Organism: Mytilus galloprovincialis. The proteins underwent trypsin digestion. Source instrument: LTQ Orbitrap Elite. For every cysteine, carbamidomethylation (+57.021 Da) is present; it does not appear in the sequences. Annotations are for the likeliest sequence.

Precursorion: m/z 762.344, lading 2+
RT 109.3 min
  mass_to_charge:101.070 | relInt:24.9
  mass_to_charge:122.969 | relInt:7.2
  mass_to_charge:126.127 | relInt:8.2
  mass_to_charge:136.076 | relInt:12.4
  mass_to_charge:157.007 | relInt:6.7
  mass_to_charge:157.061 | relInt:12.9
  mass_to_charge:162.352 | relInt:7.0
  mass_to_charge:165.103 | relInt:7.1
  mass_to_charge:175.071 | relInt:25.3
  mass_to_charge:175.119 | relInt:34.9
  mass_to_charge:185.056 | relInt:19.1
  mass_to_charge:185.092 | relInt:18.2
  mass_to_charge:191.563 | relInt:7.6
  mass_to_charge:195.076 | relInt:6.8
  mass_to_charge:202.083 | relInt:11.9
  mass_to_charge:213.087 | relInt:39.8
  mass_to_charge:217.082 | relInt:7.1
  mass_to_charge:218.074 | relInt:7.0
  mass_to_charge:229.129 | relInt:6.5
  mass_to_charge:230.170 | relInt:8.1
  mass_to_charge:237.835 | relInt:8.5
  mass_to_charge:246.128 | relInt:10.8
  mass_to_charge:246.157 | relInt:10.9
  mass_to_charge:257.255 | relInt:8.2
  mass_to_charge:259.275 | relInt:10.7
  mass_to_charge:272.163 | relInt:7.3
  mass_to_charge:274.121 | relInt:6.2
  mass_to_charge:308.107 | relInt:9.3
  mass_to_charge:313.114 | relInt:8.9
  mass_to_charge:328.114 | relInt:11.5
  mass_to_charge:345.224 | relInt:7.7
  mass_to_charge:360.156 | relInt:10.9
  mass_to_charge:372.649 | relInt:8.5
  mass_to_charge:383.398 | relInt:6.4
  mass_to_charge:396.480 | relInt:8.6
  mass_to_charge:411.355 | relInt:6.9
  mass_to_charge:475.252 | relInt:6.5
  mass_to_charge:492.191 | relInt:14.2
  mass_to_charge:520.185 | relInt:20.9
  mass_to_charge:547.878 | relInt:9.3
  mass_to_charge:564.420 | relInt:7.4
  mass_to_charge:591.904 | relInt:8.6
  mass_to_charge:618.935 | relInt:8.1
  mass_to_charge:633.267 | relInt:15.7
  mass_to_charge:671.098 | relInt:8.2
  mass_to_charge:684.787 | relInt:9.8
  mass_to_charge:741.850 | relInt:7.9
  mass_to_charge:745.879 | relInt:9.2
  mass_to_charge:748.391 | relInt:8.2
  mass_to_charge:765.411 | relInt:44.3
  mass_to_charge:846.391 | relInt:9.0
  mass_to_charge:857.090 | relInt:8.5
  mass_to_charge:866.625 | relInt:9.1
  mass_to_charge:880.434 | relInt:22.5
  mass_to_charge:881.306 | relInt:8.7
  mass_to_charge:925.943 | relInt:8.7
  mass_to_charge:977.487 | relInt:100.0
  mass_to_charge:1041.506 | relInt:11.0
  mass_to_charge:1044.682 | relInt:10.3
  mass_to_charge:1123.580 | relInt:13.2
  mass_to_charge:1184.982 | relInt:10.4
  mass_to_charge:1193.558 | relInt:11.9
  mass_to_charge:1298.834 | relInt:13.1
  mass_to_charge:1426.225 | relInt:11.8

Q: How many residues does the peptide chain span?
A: 13 residues.

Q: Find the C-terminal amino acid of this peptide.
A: R (arginine).

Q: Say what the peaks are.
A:
- immonium Q, 101.070
- a2, 175.071
- y1, 175.119
- b2-H2O, 185.056
- y2-NH3, 229.129
- y2, 246.157
- b3-H2O, 313.114
- int. DPD, 328.114
- y3, 345.224
- int. PDF, 360.156
- int. PDFC, 520.185
- int. PDFCI, 633.267
- y6, 765.411
- y7, 880.434
- y8, 977.487
- y10, 1193.558

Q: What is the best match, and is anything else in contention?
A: DSQTDPDFCIVAR [0.99]